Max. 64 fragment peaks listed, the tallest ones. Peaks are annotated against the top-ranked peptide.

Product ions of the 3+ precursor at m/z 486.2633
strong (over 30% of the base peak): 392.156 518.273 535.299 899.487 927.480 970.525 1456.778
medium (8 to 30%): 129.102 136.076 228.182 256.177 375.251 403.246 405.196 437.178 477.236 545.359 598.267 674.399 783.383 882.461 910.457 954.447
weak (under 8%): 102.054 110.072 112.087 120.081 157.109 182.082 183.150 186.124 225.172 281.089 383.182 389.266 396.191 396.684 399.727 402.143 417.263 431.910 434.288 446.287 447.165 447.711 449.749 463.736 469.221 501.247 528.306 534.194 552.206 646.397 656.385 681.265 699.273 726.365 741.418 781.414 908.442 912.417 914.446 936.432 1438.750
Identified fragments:
imm E: 102.054
imm R-NH3: 112.087
imm F: 120.081
imm Y: 136.076
y_1: 182.082
a_3: 389.266
b_3: 417.263
y_7-H2O^2+: 447.711
y_3: 469.221
b_4: 545.359
y_4: 598.267
b_5-H2O: 656.385
b_5: 674.399
y_5: 726.365
y_6: 783.383
y_7: 912.417
p: 1456.778
Possible sequences: {"RLFKEGKERMY": "very likely, 90%"}
Precursor mass error: +1.7 ppm; Share of listed intensity explained: 18%; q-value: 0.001

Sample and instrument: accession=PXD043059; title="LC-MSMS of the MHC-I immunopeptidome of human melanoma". Taxon: Homo sapiens. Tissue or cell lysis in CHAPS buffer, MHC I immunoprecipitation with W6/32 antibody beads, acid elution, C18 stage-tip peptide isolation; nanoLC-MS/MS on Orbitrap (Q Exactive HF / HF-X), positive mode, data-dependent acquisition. Recorded for this sample: extract: MHC class I immunoprecipitated peptides. Take into account that no protease digestion was applied to these peptides.